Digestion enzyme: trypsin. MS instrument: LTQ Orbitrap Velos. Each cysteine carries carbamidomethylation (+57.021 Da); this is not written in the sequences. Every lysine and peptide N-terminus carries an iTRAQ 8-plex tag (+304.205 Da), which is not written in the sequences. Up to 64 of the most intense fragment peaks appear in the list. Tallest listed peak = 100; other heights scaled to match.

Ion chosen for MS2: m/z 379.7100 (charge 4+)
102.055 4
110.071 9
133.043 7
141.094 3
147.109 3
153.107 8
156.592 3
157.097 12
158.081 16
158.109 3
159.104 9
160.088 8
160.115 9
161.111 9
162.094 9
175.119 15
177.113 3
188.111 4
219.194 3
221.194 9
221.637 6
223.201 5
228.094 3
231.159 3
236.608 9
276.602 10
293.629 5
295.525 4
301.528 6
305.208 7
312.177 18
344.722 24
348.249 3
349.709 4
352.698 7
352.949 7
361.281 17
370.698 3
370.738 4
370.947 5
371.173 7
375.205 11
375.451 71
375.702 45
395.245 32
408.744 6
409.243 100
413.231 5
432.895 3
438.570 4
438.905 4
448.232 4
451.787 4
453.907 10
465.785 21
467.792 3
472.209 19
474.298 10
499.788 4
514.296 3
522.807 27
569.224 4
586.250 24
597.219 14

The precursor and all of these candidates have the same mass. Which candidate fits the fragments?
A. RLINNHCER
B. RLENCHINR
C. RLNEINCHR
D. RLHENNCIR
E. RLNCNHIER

(C)
Looking at matched b and y ions, we get 2 for A, 3 for B, 12 for C, 3 for D and 3 for E.

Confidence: 99%
Fragment assignments:
409.243 → b4^2+
375.451 → parent-NH3^4+
375.702 → parent-NH3^4+ iso1
522.807 → b6^2+
344.722 → b3^2+
586.250 → y4
465.785 → b5^2+
472.209 → y3
312.177 → y2
175.119 → y1
375.205 → parent-H2O^4+
236.608 → y3^2+
110.071 → immonium H
133.043 → immonium C(cam)
293.629 → y4^2+
102.055 → immonium E
569.224 → y4-NH3
228.094 → y3-NH3^2+
156.592 → y2^2+
514.296 → b6-NH3^2+
231.159 → b1^2+